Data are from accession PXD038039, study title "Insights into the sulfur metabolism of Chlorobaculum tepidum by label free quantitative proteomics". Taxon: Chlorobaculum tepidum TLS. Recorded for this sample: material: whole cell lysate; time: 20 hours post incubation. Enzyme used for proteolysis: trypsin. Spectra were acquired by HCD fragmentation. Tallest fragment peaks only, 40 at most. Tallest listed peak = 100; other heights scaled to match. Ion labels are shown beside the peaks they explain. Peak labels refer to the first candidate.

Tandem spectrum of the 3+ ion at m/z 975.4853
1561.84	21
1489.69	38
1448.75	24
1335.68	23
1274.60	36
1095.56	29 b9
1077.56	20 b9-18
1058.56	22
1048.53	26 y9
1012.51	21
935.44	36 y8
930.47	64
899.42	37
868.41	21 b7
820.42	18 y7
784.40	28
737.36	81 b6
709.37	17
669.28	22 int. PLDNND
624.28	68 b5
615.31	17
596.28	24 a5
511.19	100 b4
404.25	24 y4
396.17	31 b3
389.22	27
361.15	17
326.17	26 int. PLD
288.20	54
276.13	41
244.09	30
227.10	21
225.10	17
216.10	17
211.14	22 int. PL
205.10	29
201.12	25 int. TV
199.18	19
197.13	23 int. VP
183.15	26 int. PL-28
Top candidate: (pyro)-QFHDILMKVPLDNNDLIDTWEGTVK
P(correct): 90%
Other possibilities: none in contention
Elemental formula: C132H202N32O41S
Monoisotopic mass: 2923.4426 Da
Mass error: -2.9 ppm
Cleavages seen: 10 of 24
From protein: Bacteriochlorophyll a protein (fmoA, Q46393)
Taxon: Chlorobaculum tepidum
Order not shown by the fragments: Q1-H3, K8-V9, P10-L16, T19-E21, G22-K25
Probably co-isolated: SMNESQDFLDSFFDLR/2 at m/z 975.93, with 288.20 = y2, 784.40 = y6, 899.42 = y7, 1012.51 = y8, 1274.60 = y10, 1489.69 = y12